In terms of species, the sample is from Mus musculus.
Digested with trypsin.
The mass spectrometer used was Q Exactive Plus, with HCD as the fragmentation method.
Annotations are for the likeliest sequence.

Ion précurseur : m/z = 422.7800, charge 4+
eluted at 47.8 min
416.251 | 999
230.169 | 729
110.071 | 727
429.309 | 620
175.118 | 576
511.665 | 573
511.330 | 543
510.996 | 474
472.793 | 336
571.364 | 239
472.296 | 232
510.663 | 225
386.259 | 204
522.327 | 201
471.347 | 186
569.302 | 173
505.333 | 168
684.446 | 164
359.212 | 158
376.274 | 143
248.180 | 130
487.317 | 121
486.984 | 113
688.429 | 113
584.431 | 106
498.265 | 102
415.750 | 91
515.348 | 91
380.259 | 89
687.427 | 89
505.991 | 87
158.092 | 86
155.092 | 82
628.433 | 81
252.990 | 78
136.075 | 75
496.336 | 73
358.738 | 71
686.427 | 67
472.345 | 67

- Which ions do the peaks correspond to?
  y1 175.118, y5^2 429.309, b1 359.212, b2^2 358.738, b3^2 416.251, b4^2 472.793, b5^2 522.327, b7^3 505.333, y1-NH3 158.092, y2-NH3 515.348, y3-NH3 628.433, whole tag 230.169

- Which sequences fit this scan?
  (+229.16)-EK(+229.16)DIVIK(+229.16)R
Posterior probability: 0.99

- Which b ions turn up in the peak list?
  b1, b2, b3, b4, b5 and b7.

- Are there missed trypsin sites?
  The count is 2, after K2 and K7.